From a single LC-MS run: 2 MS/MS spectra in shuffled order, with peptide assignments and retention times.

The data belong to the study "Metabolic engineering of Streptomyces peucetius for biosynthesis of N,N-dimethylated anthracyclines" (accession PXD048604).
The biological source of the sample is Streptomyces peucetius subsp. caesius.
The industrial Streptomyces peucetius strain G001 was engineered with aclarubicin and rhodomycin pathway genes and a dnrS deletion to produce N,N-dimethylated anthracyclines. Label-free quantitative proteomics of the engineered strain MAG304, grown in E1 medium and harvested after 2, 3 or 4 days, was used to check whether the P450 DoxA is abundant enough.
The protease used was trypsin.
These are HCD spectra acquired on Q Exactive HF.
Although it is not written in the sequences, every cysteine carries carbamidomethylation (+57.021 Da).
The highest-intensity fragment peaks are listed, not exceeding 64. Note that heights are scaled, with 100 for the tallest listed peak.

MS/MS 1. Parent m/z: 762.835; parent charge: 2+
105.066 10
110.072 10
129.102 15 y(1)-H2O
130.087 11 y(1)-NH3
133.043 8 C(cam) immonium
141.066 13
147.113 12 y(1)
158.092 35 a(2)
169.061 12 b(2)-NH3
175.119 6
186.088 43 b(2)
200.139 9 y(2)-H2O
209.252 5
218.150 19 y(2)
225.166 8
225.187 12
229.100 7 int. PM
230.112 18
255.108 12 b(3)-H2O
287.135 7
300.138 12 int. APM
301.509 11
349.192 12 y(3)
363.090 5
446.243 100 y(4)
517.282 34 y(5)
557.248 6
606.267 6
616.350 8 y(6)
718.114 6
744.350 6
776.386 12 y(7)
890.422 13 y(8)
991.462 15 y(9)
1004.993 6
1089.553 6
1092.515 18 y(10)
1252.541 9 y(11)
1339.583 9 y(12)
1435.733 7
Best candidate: NASCTTNCVAPMAK
Conf.: confident
RT: 24.4 min

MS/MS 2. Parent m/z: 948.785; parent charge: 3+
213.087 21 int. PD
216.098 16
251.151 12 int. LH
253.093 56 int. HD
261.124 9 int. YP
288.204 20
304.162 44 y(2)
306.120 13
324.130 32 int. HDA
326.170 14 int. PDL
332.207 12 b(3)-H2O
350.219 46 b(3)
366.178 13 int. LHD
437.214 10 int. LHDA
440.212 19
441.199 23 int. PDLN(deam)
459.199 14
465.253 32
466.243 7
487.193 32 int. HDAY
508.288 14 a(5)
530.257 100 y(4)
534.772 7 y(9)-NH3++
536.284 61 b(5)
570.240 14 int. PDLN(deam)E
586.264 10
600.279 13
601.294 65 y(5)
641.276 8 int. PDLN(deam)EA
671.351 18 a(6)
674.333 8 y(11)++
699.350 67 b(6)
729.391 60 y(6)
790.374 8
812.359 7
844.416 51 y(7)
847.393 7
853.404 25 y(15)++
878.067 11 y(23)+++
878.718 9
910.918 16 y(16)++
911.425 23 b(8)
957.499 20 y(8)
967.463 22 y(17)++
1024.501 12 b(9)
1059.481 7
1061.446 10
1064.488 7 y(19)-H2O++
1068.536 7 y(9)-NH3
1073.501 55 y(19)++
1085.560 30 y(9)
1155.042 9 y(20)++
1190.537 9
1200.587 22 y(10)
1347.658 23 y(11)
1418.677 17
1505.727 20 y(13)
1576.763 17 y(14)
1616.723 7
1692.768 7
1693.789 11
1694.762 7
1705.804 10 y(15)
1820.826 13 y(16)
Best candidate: VLHDAYPDLN(deam)EASAFDQIDKAPEER
Conf.: confident
RT: 47.1 min